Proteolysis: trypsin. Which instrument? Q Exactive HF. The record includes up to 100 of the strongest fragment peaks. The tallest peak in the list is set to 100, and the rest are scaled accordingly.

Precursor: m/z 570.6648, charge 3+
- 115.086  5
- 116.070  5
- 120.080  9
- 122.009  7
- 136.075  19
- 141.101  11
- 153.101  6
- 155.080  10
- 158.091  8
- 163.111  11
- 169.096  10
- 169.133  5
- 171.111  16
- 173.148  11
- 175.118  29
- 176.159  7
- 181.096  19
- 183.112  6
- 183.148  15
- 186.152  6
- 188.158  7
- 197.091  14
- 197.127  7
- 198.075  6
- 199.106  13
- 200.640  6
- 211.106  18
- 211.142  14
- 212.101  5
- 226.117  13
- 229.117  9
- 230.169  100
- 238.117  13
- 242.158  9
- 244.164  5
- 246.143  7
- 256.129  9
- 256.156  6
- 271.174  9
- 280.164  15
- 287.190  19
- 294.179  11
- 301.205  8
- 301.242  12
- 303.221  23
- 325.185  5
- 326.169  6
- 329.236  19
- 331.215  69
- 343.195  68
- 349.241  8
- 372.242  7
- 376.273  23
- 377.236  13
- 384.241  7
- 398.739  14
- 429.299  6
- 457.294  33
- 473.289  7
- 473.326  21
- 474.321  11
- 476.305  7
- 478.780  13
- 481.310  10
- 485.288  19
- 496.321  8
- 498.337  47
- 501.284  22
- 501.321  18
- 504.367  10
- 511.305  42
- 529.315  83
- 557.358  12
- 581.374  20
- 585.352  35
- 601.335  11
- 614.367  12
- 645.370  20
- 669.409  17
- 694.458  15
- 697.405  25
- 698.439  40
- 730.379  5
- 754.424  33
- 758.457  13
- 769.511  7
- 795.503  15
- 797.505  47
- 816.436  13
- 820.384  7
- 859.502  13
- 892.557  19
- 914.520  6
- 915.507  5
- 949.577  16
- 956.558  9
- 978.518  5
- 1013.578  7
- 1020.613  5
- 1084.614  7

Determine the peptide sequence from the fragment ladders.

Neutral mass 1708.973 Da (precursor m/z 570.6648, 3+).

For the y series, read from the C-terminus and start from water plus a proton (19.018):
y1 175.118: +156.100 = R
y? 498.337: +323.219 = an unread stretch
y? 645.370: +147.033 = M(+15.99)
y? 758.457: +113.087 = L/I
y? 859.502: +101.045 = T
y? 956.558: +97.056 = P
y? 1013.578: +57.020 = G
y? 1084.614: +71.036 = A
Whole peptide (MH+) minus the last y ion: 625.37 = an unread stretch

b series, N-terminal end first, starting from the mass of a proton (1.007):
b1 331.215: +330.208 = T with the terminal +229.16
b3 529.315: +198.100 = a gap that may be P + T (this step gives no order)
b5 697.405: +168.090 = a gap that may be A + P (this step gives no order)
b6 754.424: +57.019 = G

b 529.315 plus y 1084.614 differs from the neutral mass plus two protons by 97.06 = P

The steps fix (tmt)-T[198.100 Da]PAGPTLM(ox)[323.219 Da]R, where a mass stands for residues that they leave open. Read L as L or I.

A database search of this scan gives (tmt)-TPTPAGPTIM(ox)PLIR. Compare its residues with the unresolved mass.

PT weighs 198.100, for the gap of 198.100.
PLI weighs 323.221, for the gap of 323.219.
Whole peptide: calculated 1708.975 Da, measured 1708.973.

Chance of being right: 99%
Marked peaks: y1-NH3 at 158.091, y1 at 175.118, PAG internal at 226.117, tag ion at 230.169, GPT-H2O internal at 238.117, GPT internal at 256.129, y2-NH3 at 271.174, a1 at 303.221, b1 at 331.215, y8++ at 478.780, y4-NH3 at 481.310, y4 at 498.337, a3 at 501.321, b3-H2O at 511.305, b3 at 529.315, y5-CH4SO at 581.374, y5 at 645.370, a5 at 669.409, y6-CH4SO at 694.458, b5 at 697.405, b6 at 754.424, y6 at 758.457, y7-CH4SO at 795.503, y7 at 859.502, y8-CH4SO at 892.557, y9-CH4SO at 949.577, y8 at 956.558, y9 at 1013.578, y10-CH4SO at 1020.613, y10 at 1084.614